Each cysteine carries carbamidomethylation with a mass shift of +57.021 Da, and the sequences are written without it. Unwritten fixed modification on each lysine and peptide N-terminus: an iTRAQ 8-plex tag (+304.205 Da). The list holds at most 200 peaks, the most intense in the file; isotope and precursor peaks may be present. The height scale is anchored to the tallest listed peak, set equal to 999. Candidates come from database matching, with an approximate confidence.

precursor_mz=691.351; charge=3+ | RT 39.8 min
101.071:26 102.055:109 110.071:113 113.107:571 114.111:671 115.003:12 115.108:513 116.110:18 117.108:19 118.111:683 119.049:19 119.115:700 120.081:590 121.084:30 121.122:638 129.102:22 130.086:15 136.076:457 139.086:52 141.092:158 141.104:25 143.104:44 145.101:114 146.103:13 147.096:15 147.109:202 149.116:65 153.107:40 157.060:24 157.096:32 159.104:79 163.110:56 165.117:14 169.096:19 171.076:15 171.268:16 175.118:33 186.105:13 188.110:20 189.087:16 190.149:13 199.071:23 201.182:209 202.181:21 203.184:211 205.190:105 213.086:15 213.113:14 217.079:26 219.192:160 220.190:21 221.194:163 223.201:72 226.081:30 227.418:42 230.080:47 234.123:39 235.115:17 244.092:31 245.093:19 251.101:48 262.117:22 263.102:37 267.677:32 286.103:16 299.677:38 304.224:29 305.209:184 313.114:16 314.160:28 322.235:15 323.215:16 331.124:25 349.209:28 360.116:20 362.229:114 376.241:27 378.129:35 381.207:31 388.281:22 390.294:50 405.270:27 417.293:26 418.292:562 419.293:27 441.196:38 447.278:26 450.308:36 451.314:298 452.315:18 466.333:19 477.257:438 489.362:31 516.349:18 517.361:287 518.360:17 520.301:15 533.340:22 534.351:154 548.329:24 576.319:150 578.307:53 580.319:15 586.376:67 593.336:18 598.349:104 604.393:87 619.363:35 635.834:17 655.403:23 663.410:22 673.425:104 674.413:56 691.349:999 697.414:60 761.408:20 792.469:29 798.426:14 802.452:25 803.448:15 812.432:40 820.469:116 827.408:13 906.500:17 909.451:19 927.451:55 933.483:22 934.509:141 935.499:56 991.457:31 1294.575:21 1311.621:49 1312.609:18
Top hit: LVSSENFDDYM[+15.9949]K
Assignment confidence: 99%
Formula: C77[13C]14H142N20[15N]2O30S
Matched intensity: 61%
Backbone bonds with an ion: 9 of 11
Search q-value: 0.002
Order not fixed by the main ion series: S4-E5
Identified fragments: 102.055 immonium E, 113.107 reporter, 114.111 reporter, 115.108 reporter, 116.110 reporter, 117.108 reporter, 118.111 reporter, 119.115 reporter, 121.122 reporter, 136.076 immonium Y, 267.677 y2-CH4SO(2+), 299.677 y2(2+), 305.209 cleaved tag, 331.124 internal SEN, 349.209 y3-CH4SO(2+), 381.207 y3(2+), 390.294 a1, 418.292 b1, 419.293 b1 M+1, 451.314 y1, 452.315 y1 M+1, 489.362 a2, 517.361 b2, 518.360 b2 M+1, 534.351 y2-CH4SO, 586.376 b3-H2O, 598.349 y2, 604.393 b3, 691.349 prec(3+), 697.414 y3-CH4SO, 761.408 y3, 792.469 a5, 802.452 b5-H2O, 803.448 b5-H2O M+1, 812.432 y4-CH4SO, 820.469 b5, 934.509 b6, 991.457 y5, 1311.621 b9

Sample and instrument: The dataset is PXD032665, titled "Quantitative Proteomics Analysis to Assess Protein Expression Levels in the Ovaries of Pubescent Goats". Taxon: Capra hircus. The sample: strain: Anhui white goat; material: ovary; itraq mix: prepubertal and pubertal ovaries. Digestion protease: trypsin. Spectra were acquired on Q Exactive HF.